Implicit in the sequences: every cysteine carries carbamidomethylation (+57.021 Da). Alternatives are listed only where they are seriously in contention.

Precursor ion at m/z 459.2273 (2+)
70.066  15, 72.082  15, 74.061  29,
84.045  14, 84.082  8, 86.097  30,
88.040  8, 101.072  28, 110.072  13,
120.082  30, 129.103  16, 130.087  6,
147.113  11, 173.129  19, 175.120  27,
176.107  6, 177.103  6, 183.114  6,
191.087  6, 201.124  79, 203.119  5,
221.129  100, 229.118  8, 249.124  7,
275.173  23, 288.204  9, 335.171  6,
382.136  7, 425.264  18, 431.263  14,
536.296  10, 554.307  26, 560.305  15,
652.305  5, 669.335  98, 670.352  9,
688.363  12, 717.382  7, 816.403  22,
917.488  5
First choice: TFDEHIR [99%]
Modified residues: none
Monoisotopic mass: 916.4403 Da
Mass error: -0.3 ppm
Taxon: Streptomyces rimosus
Stretches of unproven order: none
Explained peaks: 175.120 [y1], 288.204 [y2], 425.264 [y3], 554.307 [y4], 669.335 [y5], 335.171 [y5++], 816.403 [y6], 249.124 [b2], 536.296 [y4-H2O], 652.305 [y5-NH3], 74.061 [a1], 221.129 [a2], 382.136 [internal DEH], 84.045 [immonium E-H2O], 86.097 [immonium L/I], 88.040 [immonium D], 110.072 [immonium H], 120.082 [immonium F]

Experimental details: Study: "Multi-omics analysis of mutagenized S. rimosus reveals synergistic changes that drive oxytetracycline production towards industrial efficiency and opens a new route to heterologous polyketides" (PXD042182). Origin (species): Streptomyces rimosus subsp. rimosus. The sample: material: cells. Peptides were generated by digestion with trypsin. Measurements were performed with Q Exactive HF as the instrument. Fragment m/z values are singly charged equivalents where a charge could be assigned, and as recorded otherwise.